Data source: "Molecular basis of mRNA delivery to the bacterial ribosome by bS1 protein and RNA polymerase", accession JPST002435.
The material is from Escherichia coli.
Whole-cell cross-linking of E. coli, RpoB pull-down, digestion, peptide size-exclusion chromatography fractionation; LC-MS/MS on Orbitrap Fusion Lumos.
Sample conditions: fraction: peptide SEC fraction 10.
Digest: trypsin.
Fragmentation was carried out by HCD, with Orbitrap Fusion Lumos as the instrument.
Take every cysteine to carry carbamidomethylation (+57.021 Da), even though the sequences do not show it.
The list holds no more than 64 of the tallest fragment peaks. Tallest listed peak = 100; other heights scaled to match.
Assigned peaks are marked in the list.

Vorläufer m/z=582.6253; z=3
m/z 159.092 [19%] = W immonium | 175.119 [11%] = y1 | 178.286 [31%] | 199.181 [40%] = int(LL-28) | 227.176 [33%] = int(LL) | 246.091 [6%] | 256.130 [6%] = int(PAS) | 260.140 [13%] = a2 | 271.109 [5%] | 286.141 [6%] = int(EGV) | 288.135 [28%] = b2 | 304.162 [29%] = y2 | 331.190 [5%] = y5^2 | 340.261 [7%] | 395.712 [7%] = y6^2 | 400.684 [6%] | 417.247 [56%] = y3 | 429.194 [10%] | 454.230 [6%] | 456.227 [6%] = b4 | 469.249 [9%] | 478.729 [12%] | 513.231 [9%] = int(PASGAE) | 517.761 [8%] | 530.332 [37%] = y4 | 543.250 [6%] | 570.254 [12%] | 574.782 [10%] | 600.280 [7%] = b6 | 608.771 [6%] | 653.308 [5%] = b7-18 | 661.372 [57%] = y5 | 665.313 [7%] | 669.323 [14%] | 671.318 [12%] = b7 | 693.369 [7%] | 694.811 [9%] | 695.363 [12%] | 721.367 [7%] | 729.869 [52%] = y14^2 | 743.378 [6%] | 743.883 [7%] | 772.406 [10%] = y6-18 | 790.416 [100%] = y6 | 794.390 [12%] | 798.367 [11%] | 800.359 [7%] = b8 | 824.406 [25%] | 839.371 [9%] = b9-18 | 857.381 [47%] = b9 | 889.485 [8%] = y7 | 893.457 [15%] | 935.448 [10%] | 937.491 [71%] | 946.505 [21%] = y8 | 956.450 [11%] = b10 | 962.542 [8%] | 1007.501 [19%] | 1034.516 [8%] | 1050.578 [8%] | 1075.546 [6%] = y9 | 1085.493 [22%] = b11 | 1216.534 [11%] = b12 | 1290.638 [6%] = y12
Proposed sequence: WTPASGAEGVEMLLER [99%]
Calculated monoisotopic mass: 1744.8454 Da; Error: +4.9 ppm; Explained intensity: 64%; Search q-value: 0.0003; Species: Escherichia coli; Order not fixed by the main ion series: W1-T2, P3-A4, S5-G6